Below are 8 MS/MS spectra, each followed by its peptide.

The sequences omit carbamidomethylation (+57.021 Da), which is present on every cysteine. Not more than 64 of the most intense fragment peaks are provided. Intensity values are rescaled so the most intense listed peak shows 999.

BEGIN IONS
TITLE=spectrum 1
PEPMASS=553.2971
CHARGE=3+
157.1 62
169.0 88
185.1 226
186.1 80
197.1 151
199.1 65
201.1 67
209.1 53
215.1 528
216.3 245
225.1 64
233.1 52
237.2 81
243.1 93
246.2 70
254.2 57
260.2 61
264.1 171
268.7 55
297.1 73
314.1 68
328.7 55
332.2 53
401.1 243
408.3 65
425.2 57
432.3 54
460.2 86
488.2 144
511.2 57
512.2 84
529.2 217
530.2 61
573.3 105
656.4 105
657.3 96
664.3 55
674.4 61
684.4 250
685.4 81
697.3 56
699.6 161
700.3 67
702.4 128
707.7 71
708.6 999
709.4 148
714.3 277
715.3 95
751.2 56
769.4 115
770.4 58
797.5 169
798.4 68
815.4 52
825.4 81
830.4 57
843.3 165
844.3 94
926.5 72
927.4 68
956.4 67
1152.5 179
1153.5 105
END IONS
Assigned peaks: y1 (185.1), y3++ (201.1), a2 (215.1), b2-H2O (225.1), b2 (243.1), y2-NH3 (297.1), y2 (314.1), y3 (401.1), b7++ (408.3), b4-H2O (488.2), y4-H2O (511.2), y4-NH3 (512.2), y4 (529.2), y4 isotope (530.2), a6 (674.4), b6-H2O (684.4), y6-NH3 (697.3), y12-H2O++ (699.6), b6 (702.4), y12++ (708.6), y6 (714.3), y6 isotope (715.3), b7-H2O (797.5), b7 (815.4), y7-H2O (825.4), y7 (843.3), y7 isotope (844.3), b8-H2O (926.5), y8 (956.4), y10 (1152.5), y10 isotope (1153.5)
Possible peptides:
1) ELPR(+10)PVLEGQQSER(+10), 0.99
Mods: a heavy SILAC label on R4 and a heavy SILAC label on R14
Bond coverage: 9 of 13

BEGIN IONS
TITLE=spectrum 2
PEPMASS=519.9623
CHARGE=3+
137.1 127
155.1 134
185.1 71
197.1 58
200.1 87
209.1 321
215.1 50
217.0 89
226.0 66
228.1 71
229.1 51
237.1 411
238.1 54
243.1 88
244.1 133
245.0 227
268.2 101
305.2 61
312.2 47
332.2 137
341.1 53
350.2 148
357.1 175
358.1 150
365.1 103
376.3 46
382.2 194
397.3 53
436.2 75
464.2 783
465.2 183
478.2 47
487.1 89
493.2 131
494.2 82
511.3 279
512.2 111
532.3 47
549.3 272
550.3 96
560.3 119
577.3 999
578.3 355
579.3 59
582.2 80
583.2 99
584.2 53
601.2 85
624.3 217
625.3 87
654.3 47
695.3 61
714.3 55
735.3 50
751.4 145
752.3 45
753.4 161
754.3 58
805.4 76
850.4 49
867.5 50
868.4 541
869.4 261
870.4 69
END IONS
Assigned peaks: y1-H2O (137.1), y1 (155.1), a2 (209.1), b2 (237.1), y2 (268.2), b3-H2O (332.2), b3 (350.2), y3-NH3 (365.1), y3 (382.2), a4 (436.2), b4 (464.2), b4 isotope (465.2), y4-H2O (493.2), y4 (511.3), y4 isotope (512.2), a5 (549.3), b5-NH3 (560.3), b5 (577.3), b5 isotope (578.3), y5 (624.3), y5 isotope (625.3), y6-H2O (735.3), y6 (753.4), y6 isotope (754.3), b7 (805.4), y7-H2O (850.4), y7 (868.4), y7 isotope (869.4)
Possible peptides:
1) HVLNLLDEIENIK(+8), 0.99
Mods: a heavy SILAC label on K13
Bond coverage: 11 of 12
Species: Homo sapiens

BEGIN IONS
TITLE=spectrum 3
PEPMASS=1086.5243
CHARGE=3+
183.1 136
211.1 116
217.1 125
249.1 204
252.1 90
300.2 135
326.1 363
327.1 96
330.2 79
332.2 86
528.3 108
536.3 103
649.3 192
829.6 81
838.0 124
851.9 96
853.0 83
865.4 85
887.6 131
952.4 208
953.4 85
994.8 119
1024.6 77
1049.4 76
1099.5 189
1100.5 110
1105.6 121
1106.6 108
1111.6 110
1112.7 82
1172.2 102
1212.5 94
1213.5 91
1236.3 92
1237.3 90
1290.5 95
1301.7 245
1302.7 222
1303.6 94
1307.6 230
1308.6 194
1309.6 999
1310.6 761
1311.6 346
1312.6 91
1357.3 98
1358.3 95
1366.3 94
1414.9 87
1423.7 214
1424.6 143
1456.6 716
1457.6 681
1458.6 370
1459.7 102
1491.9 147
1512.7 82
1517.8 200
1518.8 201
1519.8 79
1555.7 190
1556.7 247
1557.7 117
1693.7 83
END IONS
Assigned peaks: a2 (249.1), b4 (528.3), y4 (536.3), y5 (649.3), y14-H2O++ (838.0), b13++ (851.9), y7 (865.4), y8 (952.4), y8 isotope (953.4), y24+++ (994.8), y17++ (1024.6), y9 (1099.5), y9 isotope (1100.5), y10 (1212.5), y10 isotope (1213.5), y20++ (1236.3), y21++ (1301.7), y11 (1309.6), y11 isotope (1310.6), y12 (1456.6), y12 isotope (1457.6), y13 (1555.7)
Possible peptides:
1) IYK(+8)DQMEYMLQNHVFPLFSSELGYMR(+10), 0.99
Mods: a heavy SILAC label on K3 and a heavy SILAC label on R26
Bond coverage: 14 of 25
Species: Homo sapiens

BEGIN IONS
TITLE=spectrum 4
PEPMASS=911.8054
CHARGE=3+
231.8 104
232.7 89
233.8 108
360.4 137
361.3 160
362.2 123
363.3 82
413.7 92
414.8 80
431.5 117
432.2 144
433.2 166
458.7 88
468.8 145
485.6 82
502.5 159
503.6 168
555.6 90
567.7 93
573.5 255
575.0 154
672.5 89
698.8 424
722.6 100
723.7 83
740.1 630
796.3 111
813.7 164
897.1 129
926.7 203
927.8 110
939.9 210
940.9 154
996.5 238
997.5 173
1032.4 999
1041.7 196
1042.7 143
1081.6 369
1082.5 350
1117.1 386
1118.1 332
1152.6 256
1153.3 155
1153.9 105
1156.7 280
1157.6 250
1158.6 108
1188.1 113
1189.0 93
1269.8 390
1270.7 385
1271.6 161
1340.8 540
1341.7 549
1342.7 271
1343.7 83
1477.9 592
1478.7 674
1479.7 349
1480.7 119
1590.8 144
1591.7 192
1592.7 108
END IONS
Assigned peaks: b7 (672.5), y14++ (796.3), y8 (926.7), y8 isotope (927.8), y17++ (939.9), y18++ (996.5), y9 (1041.7), y9 isotope (1042.7), y20++ (1081.6), y22++ (1152.6), y10 (1156.7), y10 isotope (1157.6), y23++ (1188.1), y11 (1269.8), y11 isotope (1270.7), y12 (1340.8), y12 isotope (1341.7), y13 (1477.9), y13 isotope (1478.7)
Possible peptides:
1) DDEAAAVALSSLIHALDDLDMVAIVR(+10), 0.99
Mods: a heavy SILAC label on R26
Bond coverage: 13 of 25
Species: Homo sapiens

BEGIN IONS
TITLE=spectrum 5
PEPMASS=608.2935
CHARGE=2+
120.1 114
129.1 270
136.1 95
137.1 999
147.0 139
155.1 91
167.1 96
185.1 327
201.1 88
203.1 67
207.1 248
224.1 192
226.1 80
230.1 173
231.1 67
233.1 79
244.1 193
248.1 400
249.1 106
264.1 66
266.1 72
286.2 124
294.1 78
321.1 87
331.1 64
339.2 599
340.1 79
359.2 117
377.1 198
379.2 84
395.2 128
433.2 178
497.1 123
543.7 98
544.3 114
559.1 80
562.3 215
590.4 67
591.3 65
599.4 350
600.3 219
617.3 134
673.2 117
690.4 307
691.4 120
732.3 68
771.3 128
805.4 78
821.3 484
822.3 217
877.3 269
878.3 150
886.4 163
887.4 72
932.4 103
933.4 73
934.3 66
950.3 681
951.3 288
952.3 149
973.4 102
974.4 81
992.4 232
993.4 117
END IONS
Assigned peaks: immonium F (120.1), y1-H2O (167.1), y1 (185.1), b2-H2O (248.1), b2 (266.1), y2 (286.2), b3-H2O (377.1), b3 (395.2), y3 (433.2), y8++ (543.7), y4 (562.3), precursor-H2O++ (599.4), y5 (690.4), y5 isotope (691.4), y6 (821.3), y6 isotope (822.3), y7-H2O (932.4), y7 (950.3), y7 isotope (951.3)
Possible peptides:
1) EK(+8)EMQEFTR(+10), 0.99
Mods: a heavy SILAC label on K2 and a heavy SILAC label on R9
Bond coverage: 8 of 8
Species: Homo sapiens

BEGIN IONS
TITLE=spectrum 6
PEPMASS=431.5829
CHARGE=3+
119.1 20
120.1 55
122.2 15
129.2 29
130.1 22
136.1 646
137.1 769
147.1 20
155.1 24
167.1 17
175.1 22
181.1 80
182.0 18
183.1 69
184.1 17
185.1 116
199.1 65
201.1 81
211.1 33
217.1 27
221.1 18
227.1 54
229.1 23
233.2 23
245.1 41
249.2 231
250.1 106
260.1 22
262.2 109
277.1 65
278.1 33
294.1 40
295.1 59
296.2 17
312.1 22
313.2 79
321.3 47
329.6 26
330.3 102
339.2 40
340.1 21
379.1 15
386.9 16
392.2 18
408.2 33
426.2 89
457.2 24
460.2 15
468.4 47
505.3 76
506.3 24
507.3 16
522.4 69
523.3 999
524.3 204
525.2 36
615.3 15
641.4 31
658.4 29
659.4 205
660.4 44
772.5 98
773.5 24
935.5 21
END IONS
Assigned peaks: immonium Y (136.1), y1 (185.1), a2 (217.1), b2-H2O (227.1), b2 (245.1), y4++ (262.2), y2-H2O (295.1), y2 (313.2), y5++ (330.3), y3-H2O (408.2), y3 (426.2), y7++ (468.4), y4-H2O (505.3), y4 (523.3), y4 isotope (524.3), y5 (659.4), y5 isotope (660.4), y6 (772.5), y6 isotope (773.5), y7 (935.5)
Possible peptides:
1) EDLYLK(+8)PIQR(+10), 0.99
Mods: a heavy SILAC label on K6 and a heavy SILAC label on R10
Bond coverage: 8 of 9
Species: Homo sapiens

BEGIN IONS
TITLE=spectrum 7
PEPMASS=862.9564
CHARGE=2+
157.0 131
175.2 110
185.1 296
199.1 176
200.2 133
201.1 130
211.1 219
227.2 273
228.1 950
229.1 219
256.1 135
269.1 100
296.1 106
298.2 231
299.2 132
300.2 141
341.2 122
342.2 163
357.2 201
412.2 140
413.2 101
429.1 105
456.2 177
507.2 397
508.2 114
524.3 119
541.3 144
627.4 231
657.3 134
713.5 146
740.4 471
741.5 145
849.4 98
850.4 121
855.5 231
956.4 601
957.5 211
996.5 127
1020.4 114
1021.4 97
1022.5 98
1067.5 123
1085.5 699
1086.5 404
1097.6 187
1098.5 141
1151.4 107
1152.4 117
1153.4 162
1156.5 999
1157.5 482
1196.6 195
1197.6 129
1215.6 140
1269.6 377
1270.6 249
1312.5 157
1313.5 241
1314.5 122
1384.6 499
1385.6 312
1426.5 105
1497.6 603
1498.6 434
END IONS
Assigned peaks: y1 (185.1), b2-NH3 (211.1), b2 (228.1), y2 (256.1), b3 (341.2), y4 (412.2), b4 (456.2), a5 (541.3), y6 (627.4), y7 (740.4), y7 isotope (741.5), y8 (855.5), y9 (956.4), y9 isotope (957.5), y10-H2O (1067.5), y10 (1085.5), y10 isotope (1086.5), y11 (1156.5), y11 isotope (1157.5), y12 (1269.6), y12 isotope (1270.6), b12 (1313.5), b12 isotope (1314.5), y13 (1384.6), y13 isotope (1385.6), y14 (1497.6), y14 isotope (1498.6)
Possible peptides:
1) VQLDLAETDLSQGVAR(+10), 0.99
Mods: a heavy SILAC label on R16
Bond coverage: 12 of 15
Species: Homo sapiens

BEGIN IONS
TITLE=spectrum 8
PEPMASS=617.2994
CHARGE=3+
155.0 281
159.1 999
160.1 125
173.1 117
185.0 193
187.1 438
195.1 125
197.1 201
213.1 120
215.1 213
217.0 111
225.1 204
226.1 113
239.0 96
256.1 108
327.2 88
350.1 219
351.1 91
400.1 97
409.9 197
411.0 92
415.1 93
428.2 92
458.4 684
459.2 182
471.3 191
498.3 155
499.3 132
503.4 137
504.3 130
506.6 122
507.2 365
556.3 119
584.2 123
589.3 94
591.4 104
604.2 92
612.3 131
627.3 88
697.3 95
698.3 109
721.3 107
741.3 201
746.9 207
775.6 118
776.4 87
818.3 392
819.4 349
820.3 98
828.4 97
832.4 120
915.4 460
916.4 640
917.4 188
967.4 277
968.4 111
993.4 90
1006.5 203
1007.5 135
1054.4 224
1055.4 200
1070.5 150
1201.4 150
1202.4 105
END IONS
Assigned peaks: y1 (155.0), a2 (159.1), b2 (187.1), y2 (226.1), y3 (327.2), y5 (556.3), b11++ (612.3), y6 (627.3), y7 (741.3), y15++ (832.4), y9 (967.4), y9 isotope (968.4), y10 (1054.4), y11 (1201.4), y11 isotope (1202.4)
Possible peptides:
1) SVLPDHFSPENANDTAK(+8), 0.99
Mods: a heavy SILAC label on K17
Bond coverage: 10 of 16
Species: Homo sapiens

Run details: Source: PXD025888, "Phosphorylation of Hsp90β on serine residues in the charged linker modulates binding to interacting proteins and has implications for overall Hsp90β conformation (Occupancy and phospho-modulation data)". Sample organism: Homo sapiens. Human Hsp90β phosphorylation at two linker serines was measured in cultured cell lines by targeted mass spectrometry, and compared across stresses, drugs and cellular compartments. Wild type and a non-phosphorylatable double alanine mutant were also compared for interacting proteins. Instrument: Orbitrap Fusion. Low-resolution MS/MS; allow 0.5 m/z on fragment masses.